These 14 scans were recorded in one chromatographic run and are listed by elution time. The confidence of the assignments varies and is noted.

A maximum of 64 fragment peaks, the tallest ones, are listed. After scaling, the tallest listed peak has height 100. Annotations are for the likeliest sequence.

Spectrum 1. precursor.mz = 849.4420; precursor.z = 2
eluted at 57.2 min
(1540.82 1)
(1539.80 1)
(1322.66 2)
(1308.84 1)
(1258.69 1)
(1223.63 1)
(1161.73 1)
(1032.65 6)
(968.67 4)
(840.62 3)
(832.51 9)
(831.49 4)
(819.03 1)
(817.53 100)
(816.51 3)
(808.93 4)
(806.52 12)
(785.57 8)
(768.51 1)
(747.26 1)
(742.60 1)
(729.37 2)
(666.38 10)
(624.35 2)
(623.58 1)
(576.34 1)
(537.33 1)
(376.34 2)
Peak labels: 376.34 [y1], 1032.65 [y7], 537.33 [b2], 666.38 [b3], 1223.63 [b8], 1322.66 [b9], 816.51 [b5-H2O], 817.53 [b5-NH3], 806.52 [a5], 840.62 [prec-H2O++]
Candidate peptides:
  [+229.1629]-C[+57.0215]FEPANQM[+15.9949]VK[+229.1629] [0.90]
Monoisotopic mass: 1696.8682 Da; Precursor mass error: +0.7 ppm; Share of listed intensity explained: 76%; Bonds covered: 4 of 9; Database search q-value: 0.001; Stretches of unproven order: C1-F2, P4-M8

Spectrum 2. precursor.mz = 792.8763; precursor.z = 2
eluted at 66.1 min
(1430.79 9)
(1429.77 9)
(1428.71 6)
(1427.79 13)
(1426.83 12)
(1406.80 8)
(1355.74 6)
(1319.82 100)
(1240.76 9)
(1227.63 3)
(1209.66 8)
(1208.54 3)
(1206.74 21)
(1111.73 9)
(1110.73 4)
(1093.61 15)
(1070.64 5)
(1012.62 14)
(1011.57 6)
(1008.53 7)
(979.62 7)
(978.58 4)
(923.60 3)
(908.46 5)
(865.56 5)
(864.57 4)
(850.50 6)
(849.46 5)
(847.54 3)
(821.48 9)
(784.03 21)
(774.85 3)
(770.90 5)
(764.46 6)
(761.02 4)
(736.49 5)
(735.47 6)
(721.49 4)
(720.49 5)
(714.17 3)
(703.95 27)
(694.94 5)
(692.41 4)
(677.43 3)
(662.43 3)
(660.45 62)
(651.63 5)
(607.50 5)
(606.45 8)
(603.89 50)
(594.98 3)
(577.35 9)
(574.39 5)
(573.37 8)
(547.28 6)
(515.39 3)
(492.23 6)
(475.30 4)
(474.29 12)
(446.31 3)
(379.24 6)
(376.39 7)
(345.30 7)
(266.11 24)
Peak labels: 266.11 [y2], 379.24 [y3], 492.23 [y4], 677.43 [y6], 764.46 [y7], 1008.53 [y9], 1208.54 [y11], 577.35 [b3], 692.41 [b4], 821.48 [b5], 908.46 [b6], 1093.61 [b8], 1206.74 [b9], 1319.82 [b10], 1406.80 [b11], 474.29 [y4-H2O], 660.45 [y6-NH3], 784.03 [prec-H2O++], 475.30 [y4-H2O M+1]
Candidate peptides:
  [+229.1629]-M[+15.9949]TVDESGQLISC[+57.0215] [0.99]
Monoisotopic mass: 1583.7374 Da; Precursor mass error: +0.4 ppm; Share of listed intensity explained: 50%; Bonds covered: 9 of 11; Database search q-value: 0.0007; Protein's organism: Homo sapiens; Stretches of unproven order: T2-V3, G7-Q8

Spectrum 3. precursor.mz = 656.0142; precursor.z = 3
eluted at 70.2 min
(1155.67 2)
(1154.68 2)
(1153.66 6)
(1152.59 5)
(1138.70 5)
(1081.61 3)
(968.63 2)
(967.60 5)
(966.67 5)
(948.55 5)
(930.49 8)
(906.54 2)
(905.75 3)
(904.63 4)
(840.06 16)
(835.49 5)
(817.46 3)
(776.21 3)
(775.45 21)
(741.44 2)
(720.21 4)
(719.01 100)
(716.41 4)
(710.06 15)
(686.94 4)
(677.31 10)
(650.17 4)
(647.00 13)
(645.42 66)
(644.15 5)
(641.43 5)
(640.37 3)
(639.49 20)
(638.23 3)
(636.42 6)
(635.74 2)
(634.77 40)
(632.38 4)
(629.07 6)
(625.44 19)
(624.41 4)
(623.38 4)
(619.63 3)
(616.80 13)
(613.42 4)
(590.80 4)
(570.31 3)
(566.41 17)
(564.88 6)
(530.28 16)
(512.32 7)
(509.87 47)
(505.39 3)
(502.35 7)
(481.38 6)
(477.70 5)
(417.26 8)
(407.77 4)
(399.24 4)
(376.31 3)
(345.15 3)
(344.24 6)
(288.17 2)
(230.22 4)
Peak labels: 376.31 [y1], 509.87 [y7++], 566.41 [y8++], 616.80 [y9++], 645.42 [y10++], 719.01 [y11++], 775.45 [y12++], 840.06 [y13++], 904.63 [y14++], 288.17 [b3], 417.26 [b4], 530.28 [b5], 677.31 [b6], 835.49 [b8], 948.55 [b9], 1152.59 [b11], 641.43 [y4-NH3], 710.06 [y11-H2O++], 512.32 [b5-H2O], 716.41 [b7-H2O], 930.49 [b9-H2O]
Candidate peptides:
  TGEEIFGTIGM[+15.9949]RPNAK[+229.1629] [0.99]
Monoisotopic mass: 1965.0193 Da; Precursor mass error: +0.8 ppm; Share of listed intensity explained: 60%; Bonds covered: 10 of 15; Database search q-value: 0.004; Protein's organism: Homo sapiens; Stretches of unproven order: T1-G2, G10-M11, R12-A15

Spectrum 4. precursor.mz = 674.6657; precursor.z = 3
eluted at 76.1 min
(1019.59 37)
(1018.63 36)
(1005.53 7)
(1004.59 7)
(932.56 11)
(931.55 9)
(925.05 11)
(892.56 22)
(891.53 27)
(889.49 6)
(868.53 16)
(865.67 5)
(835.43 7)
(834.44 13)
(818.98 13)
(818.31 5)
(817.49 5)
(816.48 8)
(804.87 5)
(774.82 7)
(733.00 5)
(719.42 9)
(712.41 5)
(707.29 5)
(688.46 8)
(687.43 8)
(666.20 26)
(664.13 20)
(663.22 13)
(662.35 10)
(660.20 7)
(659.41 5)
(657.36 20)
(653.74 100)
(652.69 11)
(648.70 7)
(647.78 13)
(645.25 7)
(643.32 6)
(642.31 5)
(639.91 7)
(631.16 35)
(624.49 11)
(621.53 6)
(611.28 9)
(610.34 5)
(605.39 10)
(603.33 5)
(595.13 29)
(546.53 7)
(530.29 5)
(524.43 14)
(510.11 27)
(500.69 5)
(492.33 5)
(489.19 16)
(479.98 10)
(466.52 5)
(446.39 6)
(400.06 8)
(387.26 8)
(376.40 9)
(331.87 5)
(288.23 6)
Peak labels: 288.23 [y2], 387.26 [y3], 524.43 [y4], 687.43 [y5], 931.55 [y7], 1018.63 [y8], 510.11 [y8++], 652.69 [y11++], 492.33 [b2], 605.39 [b3], 662.35 [b4], 719.42 [b5], 834.44 [b6], 891.53 [b7], 1004.59 [b8], 546.53 [b9++], 659.41 [b11-H2O++], 595.13 [y10++ or b10-H2O++], 835.43 [b6 M+1]
Candidate peptides:
  [+229.1629]-DM[+15.9949]LGGN[+0.9840]GISDEYHVIR [0.98]
Monoisotopic mass: 2020.9727 Da; Precursor mass error: +1.3 ppm; Share of listed intensity explained: 31%; Bonds covered: 12 of 15; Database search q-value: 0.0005; Protein's organism: Homo sapiens; Stretches of unproven order: D1-M2, D10-E11, I15-R16

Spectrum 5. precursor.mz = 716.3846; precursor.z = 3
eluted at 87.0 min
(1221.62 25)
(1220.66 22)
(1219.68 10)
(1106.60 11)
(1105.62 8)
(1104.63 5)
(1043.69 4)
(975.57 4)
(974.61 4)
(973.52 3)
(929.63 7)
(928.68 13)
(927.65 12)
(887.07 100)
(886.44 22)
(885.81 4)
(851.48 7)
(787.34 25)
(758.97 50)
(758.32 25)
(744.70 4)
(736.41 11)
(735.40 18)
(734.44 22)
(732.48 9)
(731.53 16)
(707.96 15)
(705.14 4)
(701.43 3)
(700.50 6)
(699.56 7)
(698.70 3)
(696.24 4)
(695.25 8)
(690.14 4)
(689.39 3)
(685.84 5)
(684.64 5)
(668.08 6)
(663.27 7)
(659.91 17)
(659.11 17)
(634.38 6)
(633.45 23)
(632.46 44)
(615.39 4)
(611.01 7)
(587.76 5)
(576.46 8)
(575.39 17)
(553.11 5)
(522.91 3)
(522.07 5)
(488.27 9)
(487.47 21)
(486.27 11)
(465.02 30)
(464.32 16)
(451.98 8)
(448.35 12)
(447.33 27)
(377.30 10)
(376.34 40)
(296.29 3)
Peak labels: 376.34 [y1], 447.33 [y2], 575.39 [y3], 632.46 [y4], 731.53 [y5], 927.65 [y7], 464.32 [y7++], 663.27 [b5], 734.44 [b6], 973.52 [b9], 487.47 [b9++], 1104.63 [b10], 1219.68 [b11], 659.11 [b12++], 758.32 [b14++], 886.44 [b17++], 615.39 [y4-NH3], 699.56 [b13-H2O++], 377.30 [y1 M+1], 576.46 [y3 M+1], 633.45 [y4 M+1], 732.48 [y5 M+1]
Candidate peptides:
  [+229.1629]-GM[+15.9949]GTAAPAAMDPVVGQAK[+229.1629] selected as M+1 [0.98]
Monoisotopic mass: 2145.1328 Da; Share of listed intensity explained: 42%; Bonds covered: 11 of 17; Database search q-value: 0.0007; Protein's organism: Homo sapiens; Stretches of unproven order: G1-A5, P7-A9

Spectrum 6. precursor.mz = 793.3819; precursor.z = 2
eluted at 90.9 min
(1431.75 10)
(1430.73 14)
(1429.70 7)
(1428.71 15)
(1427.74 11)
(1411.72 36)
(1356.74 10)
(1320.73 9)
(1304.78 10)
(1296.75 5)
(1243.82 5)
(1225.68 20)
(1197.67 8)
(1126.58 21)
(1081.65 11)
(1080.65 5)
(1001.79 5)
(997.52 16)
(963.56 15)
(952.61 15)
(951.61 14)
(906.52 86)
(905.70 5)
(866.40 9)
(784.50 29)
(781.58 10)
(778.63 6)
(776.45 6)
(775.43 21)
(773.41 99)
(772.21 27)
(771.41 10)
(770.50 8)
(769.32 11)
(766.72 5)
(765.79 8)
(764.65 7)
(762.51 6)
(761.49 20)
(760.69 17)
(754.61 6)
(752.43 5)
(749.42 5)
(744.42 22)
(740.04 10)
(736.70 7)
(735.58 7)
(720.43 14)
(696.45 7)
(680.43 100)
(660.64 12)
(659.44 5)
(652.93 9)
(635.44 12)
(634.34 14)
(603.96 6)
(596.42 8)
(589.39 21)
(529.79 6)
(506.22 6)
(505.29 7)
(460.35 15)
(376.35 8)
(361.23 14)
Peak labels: 680.43 [y6], 866.40 [y8], 997.52 [y9], 1225.68 [y11], 361.23 [b1], 589.39 [b3], 720.43 [b4], 906.52 [b6], 963.56 [b7], 1197.67 [b9], 1296.75 [b10], 1411.72 [b11], 773.41 [b5-H2O], 460.35 [y4 or b2], 1126.58 [y10 or b8], 784.50 [prec-H2O++]
Candidate peptides:
  [+229.1629]-MVEMADGYAVDR [0.99]
Monoisotopic mass: 1584.7479 Da; Precursor mass error: +0.8 ppm; Share of listed intensity explained: 52%; Bonds covered: 8 of 11; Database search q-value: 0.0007; Protein's organism: Homo sapiens; Stretches of unproven order: V2-E3, A5-D6, Y8-A9

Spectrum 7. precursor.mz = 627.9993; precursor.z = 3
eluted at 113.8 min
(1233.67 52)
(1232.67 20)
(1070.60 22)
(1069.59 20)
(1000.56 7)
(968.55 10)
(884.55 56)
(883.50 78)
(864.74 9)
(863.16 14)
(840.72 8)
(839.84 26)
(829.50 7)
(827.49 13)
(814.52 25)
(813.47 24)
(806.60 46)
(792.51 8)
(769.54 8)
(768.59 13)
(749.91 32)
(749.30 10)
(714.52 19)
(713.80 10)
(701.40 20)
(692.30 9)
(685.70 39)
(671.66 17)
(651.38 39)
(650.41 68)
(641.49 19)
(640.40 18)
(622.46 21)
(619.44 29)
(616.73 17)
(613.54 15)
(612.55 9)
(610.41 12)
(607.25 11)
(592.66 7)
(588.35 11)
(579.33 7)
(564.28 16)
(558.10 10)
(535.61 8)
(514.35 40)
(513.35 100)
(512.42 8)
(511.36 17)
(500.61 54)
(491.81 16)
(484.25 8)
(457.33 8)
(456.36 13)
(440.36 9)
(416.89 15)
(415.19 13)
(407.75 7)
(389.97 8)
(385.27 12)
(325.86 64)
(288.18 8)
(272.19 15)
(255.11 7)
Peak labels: 272.19 [y2], 385.27 [y3], 456.36 [y4], 513.35 [y5], 650.41 [y6], 325.86 [y6++], 813.47 [y7], 500.61 [y8++], 558.10 [y9++], 415.19 [y10+++], 440.36 [b2], 511.36 [b3], 640.40 [b4], 768.59 [b5], 883.50 [b6], 1069.59 [b7], 535.61 [b7++], 1232.67 [b8], 616.73 [b8++], 685.70 [b9++], 713.80 [b10++], 749.30 [b11++], 255.11 [y2-NH3], 514.35 [y5 M+1], 769.54 [b5 M+1], 884.55 [b6 M+1]
Candidate peptides:
  [+229.1629]-PLAEQDWYHGAIPR [0.99]
Monoisotopic mass: 1880.9736 Da; Precursor mass error: +1.3 ppm; Share of listed intensity explained: 55%; Bonds covered: 11 of 13; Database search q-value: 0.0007; Protein's organism: Homo sapiens; Stretches of unproven order: P1-L2, P13-R14

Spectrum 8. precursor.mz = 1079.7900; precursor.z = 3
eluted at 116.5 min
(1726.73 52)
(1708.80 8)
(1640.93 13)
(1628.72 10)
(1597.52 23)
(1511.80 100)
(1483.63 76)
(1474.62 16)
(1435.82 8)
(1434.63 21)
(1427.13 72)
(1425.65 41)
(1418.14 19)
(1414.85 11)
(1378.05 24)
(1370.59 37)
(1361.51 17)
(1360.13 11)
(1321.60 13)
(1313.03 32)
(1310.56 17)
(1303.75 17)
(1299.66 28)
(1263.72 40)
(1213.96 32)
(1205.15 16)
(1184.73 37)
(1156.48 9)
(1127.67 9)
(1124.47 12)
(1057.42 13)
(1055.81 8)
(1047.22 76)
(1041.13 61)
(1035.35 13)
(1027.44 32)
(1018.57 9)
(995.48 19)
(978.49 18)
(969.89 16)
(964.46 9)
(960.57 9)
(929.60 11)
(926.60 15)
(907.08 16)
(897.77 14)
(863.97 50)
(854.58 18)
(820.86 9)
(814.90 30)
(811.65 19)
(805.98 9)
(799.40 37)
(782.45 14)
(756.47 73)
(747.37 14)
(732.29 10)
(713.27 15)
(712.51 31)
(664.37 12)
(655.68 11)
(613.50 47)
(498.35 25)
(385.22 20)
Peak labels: 385.22 [y3], 498.35 [y4], 613.50 [y5], 712.51 [y6], 811.65 [y7], 926.60 [y8], 1127.67 [y10], 1184.73 [y11], 1299.66 [y12], 1414.85 [y13], 1511.80 [y14], 756.47 [y14++], 1640.93 [y15], 820.86 [y15++], 907.08 [y17++], 964.46 [y18++], 1057.42 [y20++], 995.48 [b7], 1124.47 [b8], 1310.56 [b10], 655.68 [b10++], 1425.65 [b11], 1597.52 [b13], 799.40 [b13++], 1726.73 [b14], 863.97 [b14++], 969.89 [b16++], 1027.44 [b17++], 1055.81 [b18++], 1156.48 [b20++], 1213.96 [b21++], 1263.72 [b22++], 1313.03 [b23++], 1370.59 [b24++], 1427.13 [b25++], 1483.63 [b26++], 782.45 [b6-H3PO4], 664.37 [b11-H3PO4++], 1628.72 [b14-H3PO4], 814.90 [b14-H3PO4++], 1018.57 [b17-H2O++], 1205.15 [b21-H2O++], 1321.60 [b24-H3PO4++], 1378.05 [b25-H3PO4++], 1418.14 [b25-H2O++], 1434.63 [b26-H3PO4++], 1474.62 [b26-H2O++], 1047.22 [prec-H3PO4+++]
Candidate peptides:
  [+229.1629]-HSTS[+79.9663]GTDEGEDGDEPDDGSNDVVDLLPR [0.40]
  [+229.1629]-HS[+79.9663]TSGTDEGEDGDEPDDGSNDVVDLLPR [0.40]
  [+229.1629]-HST[+79.9663]SGTDEGEDGDEPDDGSNDVVDLLPR [0.10]
  [+229.1629]-HSTSGT[+79.9663]DEGEDGDEPDDGSNDVVDLLPR [0.05]
The fragments leave the site open.
Protein's organism: Homo sapiens

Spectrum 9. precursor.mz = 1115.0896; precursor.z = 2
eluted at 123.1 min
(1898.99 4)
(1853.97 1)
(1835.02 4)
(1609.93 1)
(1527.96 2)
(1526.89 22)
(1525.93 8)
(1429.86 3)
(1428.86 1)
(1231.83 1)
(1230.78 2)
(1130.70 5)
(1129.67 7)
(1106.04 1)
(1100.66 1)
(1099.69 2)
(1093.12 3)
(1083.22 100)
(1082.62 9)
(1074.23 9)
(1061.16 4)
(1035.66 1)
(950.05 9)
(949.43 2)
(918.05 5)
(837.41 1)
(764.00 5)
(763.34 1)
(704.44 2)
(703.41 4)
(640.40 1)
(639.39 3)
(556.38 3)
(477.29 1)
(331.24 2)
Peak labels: 477.29 [y2], 1129.67 [y8], 1525.93 [y12], 331.24 [b1], 556.38 [b3], 703.41 [b4], 1099.69 [b8], 1082.62 [b8-NH3], 1835.02 [b15-H2O], 1429.86 [a12], 704.44 [b4 M+1], 1100.66 [b8 M+1], 1130.70 [y8 M+1]
Candidate peptides:
  [+229.1629]-TPQM[+15.9949]PPTTPSSSFFTK[+229.1629] selected as M+1 [0.90]
Monoisotopic mass: 2227.1601 Da; Share of listed intensity explained: 22%; Bonds covered: 5 of 15; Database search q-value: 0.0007; Protein's organism: Homo sapiens; Stretches of unproven order: P2-Q3, P5-T8, P9-F14, T15-K16

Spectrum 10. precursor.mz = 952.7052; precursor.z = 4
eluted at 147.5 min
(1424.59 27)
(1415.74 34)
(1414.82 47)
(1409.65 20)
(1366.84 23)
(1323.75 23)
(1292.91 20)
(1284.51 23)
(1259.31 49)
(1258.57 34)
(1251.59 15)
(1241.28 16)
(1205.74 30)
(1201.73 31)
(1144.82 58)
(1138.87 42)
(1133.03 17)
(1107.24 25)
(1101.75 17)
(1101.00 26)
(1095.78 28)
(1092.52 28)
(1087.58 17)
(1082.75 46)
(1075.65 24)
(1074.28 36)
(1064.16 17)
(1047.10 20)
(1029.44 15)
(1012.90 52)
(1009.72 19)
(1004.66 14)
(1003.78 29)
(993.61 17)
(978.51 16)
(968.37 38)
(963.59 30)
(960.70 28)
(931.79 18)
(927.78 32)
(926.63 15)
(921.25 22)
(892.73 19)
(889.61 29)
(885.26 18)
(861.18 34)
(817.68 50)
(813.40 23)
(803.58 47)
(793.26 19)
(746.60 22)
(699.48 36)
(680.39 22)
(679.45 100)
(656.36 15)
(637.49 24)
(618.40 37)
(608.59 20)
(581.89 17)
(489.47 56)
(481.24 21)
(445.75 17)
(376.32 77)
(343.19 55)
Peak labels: 376.32 [y1], 489.47 [y2], 618.40 [y3], 746.60 [y4], 803.58 [y5], 963.59 [y6], 1092.52 [y7], 1409.65 [y10], 813.40 [y12++], 892.73 [y14++], 993.61 [y16++], 1087.58 [y18++], 1144.82 [y19++], 1201.73 [y20++], 1258.57 [y21++], 1366.84 [y23++], 1424.59 [y24++], 343.19 [b1], 679.45 [b5], 889.61 [b7], 960.70 [b8], 1075.65 [b9], 1012.90 [b18++], 1292.91 [b24++], 1003.78 [b18-H2O++], 1047.10 [b19-H2O++], 1082.75 [b20-H2O++], 680.39 [b5 M+1]
Candidate peptides:
  [+229.1629]-LPPAAPIADSENNNSTMASASEGEMEC[+57.0215]GQELK[+229.1629] selected as M+1 [0.95]
Monoisotopic mass: 3805.7851 Da; Share of listed intensity explained: 52%; Bonds covered: 21 of 31; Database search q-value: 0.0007; Protein's organism: Homo sapiens; Stretches of unproven order: P2-A5, P6-I7, S10-E11, S15-T16, M17-A18, S19-A20, S21-E22, G23-E24

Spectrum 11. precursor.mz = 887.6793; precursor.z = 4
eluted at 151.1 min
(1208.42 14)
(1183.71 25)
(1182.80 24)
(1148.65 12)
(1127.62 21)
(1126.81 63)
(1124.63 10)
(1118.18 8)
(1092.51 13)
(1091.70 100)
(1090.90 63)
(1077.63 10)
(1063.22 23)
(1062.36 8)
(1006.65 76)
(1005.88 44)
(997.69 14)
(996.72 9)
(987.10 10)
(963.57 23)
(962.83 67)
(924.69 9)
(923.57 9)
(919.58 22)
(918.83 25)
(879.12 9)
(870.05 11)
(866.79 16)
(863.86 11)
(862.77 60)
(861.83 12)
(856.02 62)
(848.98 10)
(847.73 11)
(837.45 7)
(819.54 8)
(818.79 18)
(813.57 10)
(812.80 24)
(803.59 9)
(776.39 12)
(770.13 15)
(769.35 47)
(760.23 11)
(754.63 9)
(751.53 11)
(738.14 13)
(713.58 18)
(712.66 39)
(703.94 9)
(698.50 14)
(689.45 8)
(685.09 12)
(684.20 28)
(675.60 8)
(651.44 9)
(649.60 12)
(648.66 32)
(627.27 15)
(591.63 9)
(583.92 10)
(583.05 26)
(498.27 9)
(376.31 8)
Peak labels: 1005.88 [y18++], 1062.36 [y19++], 1090.90 [y20++], 1182.80 [y22++], 689.45 [b5], 776.39 [b6], 923.57 [b7], 712.66 [b13++], 856.02 [b16++]
Candidate peptides:
  [+229.1629]-IGTSTSFDSGIAGLSSISQC[+57.0215]TSSSQLDETSHR selected as M+2 [0.60]
  [+229.1629]-IGTSTSFDSGIAGLSSISQC[+57.0215]TSSSQ[+0.9840]LDETSHR selected as M+1 [0.15]
  [+229.1629]-IGTSTSFDSGIAGLSSISQ[+0.9840]C[+57.0215]TSSSQLDETSHR selected as M+1 [0.15]
The 1 Da shift has two readings: isotope or deamidation.
Protein's organism: Homo sapiens

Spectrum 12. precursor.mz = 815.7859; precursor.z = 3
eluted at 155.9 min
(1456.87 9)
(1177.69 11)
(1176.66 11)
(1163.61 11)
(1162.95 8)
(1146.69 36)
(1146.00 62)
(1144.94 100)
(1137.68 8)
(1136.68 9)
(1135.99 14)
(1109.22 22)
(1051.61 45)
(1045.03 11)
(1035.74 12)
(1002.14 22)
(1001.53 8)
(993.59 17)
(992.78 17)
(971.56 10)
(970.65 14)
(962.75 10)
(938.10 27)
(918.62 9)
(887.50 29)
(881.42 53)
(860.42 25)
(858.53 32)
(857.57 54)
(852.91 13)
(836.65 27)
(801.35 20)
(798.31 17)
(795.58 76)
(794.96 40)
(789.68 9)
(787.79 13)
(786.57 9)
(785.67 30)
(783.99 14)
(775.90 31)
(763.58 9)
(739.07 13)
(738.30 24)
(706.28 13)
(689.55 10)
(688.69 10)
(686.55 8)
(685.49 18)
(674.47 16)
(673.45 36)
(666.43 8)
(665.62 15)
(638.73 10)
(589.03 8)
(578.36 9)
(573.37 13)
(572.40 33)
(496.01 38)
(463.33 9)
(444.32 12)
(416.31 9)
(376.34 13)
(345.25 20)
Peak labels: -
Candidate peptides: none found

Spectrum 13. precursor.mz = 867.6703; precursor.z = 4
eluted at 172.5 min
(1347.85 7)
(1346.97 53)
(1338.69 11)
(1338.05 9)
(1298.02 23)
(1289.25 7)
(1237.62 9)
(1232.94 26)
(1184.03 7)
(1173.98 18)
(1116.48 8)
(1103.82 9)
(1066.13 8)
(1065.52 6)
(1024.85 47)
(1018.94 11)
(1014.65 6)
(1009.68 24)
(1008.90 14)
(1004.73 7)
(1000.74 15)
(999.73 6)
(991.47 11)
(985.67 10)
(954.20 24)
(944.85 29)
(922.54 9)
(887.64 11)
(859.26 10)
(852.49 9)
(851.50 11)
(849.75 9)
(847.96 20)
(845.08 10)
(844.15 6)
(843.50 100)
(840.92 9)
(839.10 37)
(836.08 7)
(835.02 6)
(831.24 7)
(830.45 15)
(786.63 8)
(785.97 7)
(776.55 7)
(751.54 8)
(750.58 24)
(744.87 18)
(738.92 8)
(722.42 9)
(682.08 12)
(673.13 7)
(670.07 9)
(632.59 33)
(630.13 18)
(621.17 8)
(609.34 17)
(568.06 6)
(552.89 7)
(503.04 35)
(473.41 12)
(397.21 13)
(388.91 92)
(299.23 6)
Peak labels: 473.41 [y2], 776.55 [y4], 388.91 [y4++], 503.04 [y6++], 632.59 [y9++], 682.08 [y10++], 750.58 [y11++], 830.45 [y12++], 887.64 [y13++], 944.85 [y14++], 630.13 [y14+++], 1008.90 [y15++], 1065.52 [y16++], 1116.48 [y17++], 1173.98 [y18++], 849.75 [y20+++], 954.20 [y23+++], 1024.85 [y25+++], 397.21 [b1], 609.34 [b3], 722.42 [b4], 851.50 [b5], 922.54 [b6], 1237.62 [b9], 1338.69 [b10], 847.96 [b13++], 1232.94 [b20++], 1289.25 [b21++], 1346.97 [b22++], 991.47 [b7-H2O], 839.10 [b13-H2O++], 1184.03 [b20-H3PO4++], 1298.02 [b22-H3PO4++], 843.50 [prec-H3PO4++++]
Candidate peptides:
  [+229.1629]-S[+79.9663]PDLEASLDTLENNC[+57.0215]HVGSDIDFRPK[+229.1629] [0.98]
Monoisotopic mass: 3466.6482 Da; Precursor mass error: +1.1 ppm; Share of listed intensity explained: 74%; Bonds covered: 19 of 25; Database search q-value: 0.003; Protein's organism: Homo sapiens; Stretches of unproven order: P2-D3, S7-L8, G18-D20, F23-R24, P25-K26

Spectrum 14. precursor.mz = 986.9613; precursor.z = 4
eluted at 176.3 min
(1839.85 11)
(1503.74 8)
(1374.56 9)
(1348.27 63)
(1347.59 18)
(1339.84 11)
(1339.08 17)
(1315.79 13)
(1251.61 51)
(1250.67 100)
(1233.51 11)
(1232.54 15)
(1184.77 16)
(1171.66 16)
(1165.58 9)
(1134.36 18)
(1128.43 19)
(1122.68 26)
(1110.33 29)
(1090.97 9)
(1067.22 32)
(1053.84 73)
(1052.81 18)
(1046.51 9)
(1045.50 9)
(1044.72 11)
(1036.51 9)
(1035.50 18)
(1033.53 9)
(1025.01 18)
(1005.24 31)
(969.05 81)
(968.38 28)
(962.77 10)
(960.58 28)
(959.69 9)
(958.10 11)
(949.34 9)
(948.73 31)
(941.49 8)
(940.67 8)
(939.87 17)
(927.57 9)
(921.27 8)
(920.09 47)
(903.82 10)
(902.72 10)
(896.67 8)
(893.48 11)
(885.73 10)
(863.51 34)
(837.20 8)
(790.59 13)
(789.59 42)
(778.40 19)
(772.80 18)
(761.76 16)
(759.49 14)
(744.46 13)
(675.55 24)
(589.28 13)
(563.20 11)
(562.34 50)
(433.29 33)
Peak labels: 433.29 [y2], 675.55 [y4], 789.59 [y5], 902.72 [y6], 968.38 [y15++], 1053.84 [y17++], 1110.33 [y18++], 778.40 [b5], 1035.50 [b7], 1122.68 [b8], 1250.67 [b9], 1347.59 [b10], 863.51 [b13++], 920.09 [b14++], 948.73 [b15++], 1005.24 [b16++], 1033.53 [b17++], 1090.97 [b18++], 1134.36 [b19++], 959.69 [y15-H2O++], 1044.72 [y17-H2O++], 1232.54 [b9-H2O], 562.34 [y3 or b3], 790.59 [y5 M+1], 1036.51 [b7 M+1], 1233.51 [b9-H2O M+1], 1251.61 [b9 M+1]
Candidate peptides:
  [+229.1629]-DGC[+57.0215]SEQESQPC[+57.0215]AFIGIGNSDQEM[+15.9949]QQLNLEGK[+229.1629] selected as M+1 [0.95]
Monoisotopic mass: 3942.8076 Da; Share of listed intensity explained: 56%; Bonds covered: 16 of 30; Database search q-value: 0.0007; Protein's organism: Homo sapiens; Stretches of unproven order: D1-E5, Q6-E7, C11-F13, D20-Q25, L28-E29, G30-K31

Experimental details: The analysed material came from Homo sapiens. The protease used was trypsin. Fragmentation was carried out by CID, with Orbitrap Fusion Lumos as the instrument. Fragment tolerance: 0.5 m/z.